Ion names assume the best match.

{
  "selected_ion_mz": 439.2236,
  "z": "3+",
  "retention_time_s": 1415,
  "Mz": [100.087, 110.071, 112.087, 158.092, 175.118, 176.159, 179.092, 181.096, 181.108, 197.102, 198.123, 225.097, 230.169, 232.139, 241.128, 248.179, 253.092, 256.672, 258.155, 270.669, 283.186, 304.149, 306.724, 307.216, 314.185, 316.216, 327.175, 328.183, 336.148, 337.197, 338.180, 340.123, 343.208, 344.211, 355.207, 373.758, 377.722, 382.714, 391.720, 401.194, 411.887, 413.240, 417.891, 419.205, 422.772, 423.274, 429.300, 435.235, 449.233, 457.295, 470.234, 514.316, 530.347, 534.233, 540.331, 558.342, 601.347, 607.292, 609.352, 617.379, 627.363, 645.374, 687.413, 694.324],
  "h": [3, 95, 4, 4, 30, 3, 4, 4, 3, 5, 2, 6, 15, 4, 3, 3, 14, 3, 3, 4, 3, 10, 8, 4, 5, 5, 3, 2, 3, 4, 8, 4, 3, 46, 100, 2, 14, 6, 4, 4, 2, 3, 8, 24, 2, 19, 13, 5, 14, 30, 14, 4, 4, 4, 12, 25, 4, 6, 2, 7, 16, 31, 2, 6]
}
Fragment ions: 175.118 y1, 419.205 y3, 534.233 y4, 336.148 y5++, 344.211 b1, 457.295 b2, 558.342 b3, 645.374 b4, 391.720 b5++, 449.233 b6++, 158.092 y1-NH3, 258.155 y2-CH4SO, 355.207 y3-CH4SO, 401.194 y3-H2O, 470.234 y4-CH4SO, 607.292 y5-CH4SO, 304.149 y5-CH4SO++, 694.324 y6-CH4SO, 540.331 b3-H2O, 627.363 b4-H2O, 382.714 b5-H2O++, 316.216 a1, 429.300 a2, 530.347 a3, 617.379 a4, 417.891 p-CH4SO+++, 197.102 int. SH-CO, 225.097 int. SH, 253.092 int. HD, 340.123 int. SHD, 110.071 H immonium, 112.087 R-NH3 immonium, 230.169 tag ion
Potential peptides: {"(+229.16)-NLTSHDPM(+15.99)R": 0.99}
Modified residues: a TMT 6/10/11-plex tag on the N-terminus and oxidation on M8 | Formula: C51[13C]4H91N16[15N]O18S | Error: -4.8 ppm | Backbone bonds with an ion: 7 of 8 | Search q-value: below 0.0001 | Protein: Phosphatidylinositol 3,4,5-trisphosphate 5-phosphatase 1 (Inpp5d, Q9ES52) | Organism: Mus musculus

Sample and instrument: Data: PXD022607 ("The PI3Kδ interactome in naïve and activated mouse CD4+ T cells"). The sample under study is from Mus musculus. Sample details: material: CD4+ T cell blasts; extract: streptavidin affinity purification; mixed: p110δ-AviTag vs control pull-down, unstimulated vs TCR-stimulated. The proteins underwent trypsin digestion. MS2 spectra: HCD, acquired on Q Exactive Plus.